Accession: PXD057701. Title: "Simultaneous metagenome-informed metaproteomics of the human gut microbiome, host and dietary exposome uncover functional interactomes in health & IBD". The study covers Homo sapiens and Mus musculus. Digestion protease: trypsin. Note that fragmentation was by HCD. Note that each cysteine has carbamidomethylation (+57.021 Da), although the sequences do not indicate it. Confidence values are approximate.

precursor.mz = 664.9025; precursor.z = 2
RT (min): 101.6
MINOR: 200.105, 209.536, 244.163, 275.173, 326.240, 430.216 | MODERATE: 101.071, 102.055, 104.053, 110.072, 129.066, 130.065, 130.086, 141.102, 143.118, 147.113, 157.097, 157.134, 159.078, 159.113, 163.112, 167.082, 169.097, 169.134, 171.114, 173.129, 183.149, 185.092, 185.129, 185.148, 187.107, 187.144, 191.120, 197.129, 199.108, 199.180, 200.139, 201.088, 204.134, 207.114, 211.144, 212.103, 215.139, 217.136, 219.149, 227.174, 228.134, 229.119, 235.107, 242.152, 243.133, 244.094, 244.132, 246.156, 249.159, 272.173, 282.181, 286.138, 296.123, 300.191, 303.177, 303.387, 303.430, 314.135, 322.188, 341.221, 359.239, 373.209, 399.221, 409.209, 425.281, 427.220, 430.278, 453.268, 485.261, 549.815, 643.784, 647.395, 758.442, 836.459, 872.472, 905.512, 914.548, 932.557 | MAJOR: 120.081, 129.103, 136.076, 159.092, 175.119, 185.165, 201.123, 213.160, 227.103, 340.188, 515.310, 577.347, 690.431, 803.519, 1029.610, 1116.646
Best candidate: VLSPELLFALAR
How sure: almost certain
PTMs: none | Mass error: +3.1 ppm | Bonds covered: 10 of 11 | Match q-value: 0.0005 | From protein: Fucose mutarotase (Fuom, Q8R2K1) | Organism: Mus musculus | Observed mass: 1327.790 Da | Stretches of unproven order: V1-L2
Peak identities:
- 175.119: y1+
- 246.156: y2+
- 359.239: y3+
- 430.278: y4+
- 577.347: y5+
- 690.431: y6+
- 803.519: y7+
- 932.557: y8+
- 1029.610: y9+
- 515.310: y9++
- 1116.646: y10+
- 213.160: b2+
- 300.191: b3+
- 914.548: y8-H2O+
- 549.815: y10-H2O++
- 282.181: b3-H2O+
- 185.165: a2+
- 157.097: SP-CO internal
- 157.134: AL-CO internal
- 167.082: SP-H2O internal
- 173.129: LS-CO internal
- 185.092: SP internal
- 185.129: AL internal
- 199.108: PE-CO internal
- 199.180: LL-CO internal
- 201.123: LS internal
- 215.139: EL-CO internal
- 227.103: PE internal
- 227.174: LL internal
- 243.133: EL internal
- 296.123: SPE-H2O internal
- 314.135: SPE internal
- 340.188: PEL internal
- 427.220: LSPE internal
- 453.268: PELL internal
- 102.055: imm E
- 120.081: imm F